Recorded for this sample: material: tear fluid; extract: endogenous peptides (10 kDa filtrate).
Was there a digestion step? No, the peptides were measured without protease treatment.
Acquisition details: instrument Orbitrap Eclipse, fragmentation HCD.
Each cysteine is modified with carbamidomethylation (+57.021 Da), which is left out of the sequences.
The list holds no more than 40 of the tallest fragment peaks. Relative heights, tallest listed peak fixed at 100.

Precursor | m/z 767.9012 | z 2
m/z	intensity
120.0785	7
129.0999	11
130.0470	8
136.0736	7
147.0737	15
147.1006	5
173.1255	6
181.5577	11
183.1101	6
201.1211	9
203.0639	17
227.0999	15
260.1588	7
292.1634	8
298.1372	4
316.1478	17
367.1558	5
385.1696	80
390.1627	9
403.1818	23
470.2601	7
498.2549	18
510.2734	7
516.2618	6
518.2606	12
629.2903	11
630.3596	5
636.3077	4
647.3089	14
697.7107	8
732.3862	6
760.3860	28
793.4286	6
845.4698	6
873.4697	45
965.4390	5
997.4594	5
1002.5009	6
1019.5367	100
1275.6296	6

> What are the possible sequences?
SDISIPEYKELLQ 99%

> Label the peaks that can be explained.
- y1-NH3, 130.0470
- imm(Y), 136.0736
- y1, 147.0737
- int. IS-CO, 173.1255
- int. IS-H2O, 183.1101
- int. IS, 201.1211
- b2, 203.0639
- int. PE, 227.0999
- y2, 260.1588
- int. YK, 292.1634
- b3-H2O, 298.1372
- b3, 316.1478
- b4-H2O, 385.1696
- int. PEY, 390.1627
- b4, 403.1818
- b5-H2O, 498.2549
- y8^2, 510.2734
- b5, 516.2618
- int. PEYK, 518.2606
- int. PEYKEL, 760.3860
- y6, 793.4286
- y8-NH3, 1002.5009
- y8, 1019.5367
- b11, 1275.6296